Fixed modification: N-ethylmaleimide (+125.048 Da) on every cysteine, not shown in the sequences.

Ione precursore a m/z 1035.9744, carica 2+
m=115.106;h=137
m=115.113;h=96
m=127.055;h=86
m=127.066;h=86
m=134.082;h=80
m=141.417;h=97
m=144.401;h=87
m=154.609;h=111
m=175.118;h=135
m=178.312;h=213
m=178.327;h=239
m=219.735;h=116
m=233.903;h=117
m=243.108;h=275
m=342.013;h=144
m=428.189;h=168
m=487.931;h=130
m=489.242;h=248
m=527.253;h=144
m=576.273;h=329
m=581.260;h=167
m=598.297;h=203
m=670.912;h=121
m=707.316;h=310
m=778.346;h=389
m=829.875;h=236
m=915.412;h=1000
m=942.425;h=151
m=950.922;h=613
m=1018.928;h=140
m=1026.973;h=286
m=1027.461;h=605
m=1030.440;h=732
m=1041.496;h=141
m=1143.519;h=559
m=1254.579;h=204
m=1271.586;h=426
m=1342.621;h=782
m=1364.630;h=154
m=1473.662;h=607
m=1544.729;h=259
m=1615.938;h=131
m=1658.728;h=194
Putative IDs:
1. AVNQNAMAQIDHAMSGAGER (prob. 99%)
Mods: none
Formula: C82H135N29O30S2
Theoretical neutral mass: 2069.9371 Da
Error: -1.4 ppm
Matched intensity: 77%
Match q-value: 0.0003
Neutral mass: 2069.934 Da
Peak identities: y1 +R at 175.118, y5 at 489.242, y6 +S at 576.273, y7 +M at 707.316, y8 +A at 778.346, y9 +H at 915.412, y10 +D at 1030.440, y11 +I at 1143.519, y12 +Q at 1271.586, y13 +A at 1342.621, y14 +M at 1473.662, y16 +NA at 1658.728, y16^2 at 829.875, y18^2 +NQ at 950.922, b5 at 527.253, b6 +A at 598.297, b10 at 1041.496, b13 +DHA at 1364.630, y18-NH3^2 at 942.425, b6-NH3 at 581.260, prec-H2O^2 at 1026.973, prec-NH3^2 at 1027.461, NQ internal at 243.108, NQNA internal at 428.189

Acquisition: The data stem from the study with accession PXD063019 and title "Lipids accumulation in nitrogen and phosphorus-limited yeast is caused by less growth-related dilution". The study's record names Yarrowia lipolytica and Rhodotorula toruloides. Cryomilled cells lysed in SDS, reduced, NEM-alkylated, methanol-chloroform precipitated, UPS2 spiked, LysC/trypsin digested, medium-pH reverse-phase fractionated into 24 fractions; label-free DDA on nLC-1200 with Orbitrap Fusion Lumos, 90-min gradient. Sample conditions: strain: IFO0880; material: cells; method: label-free data-dependent acquisition, Orbitrap Fusion Lumos. Protein cleavage by trypsin. Fragmentation: HCD.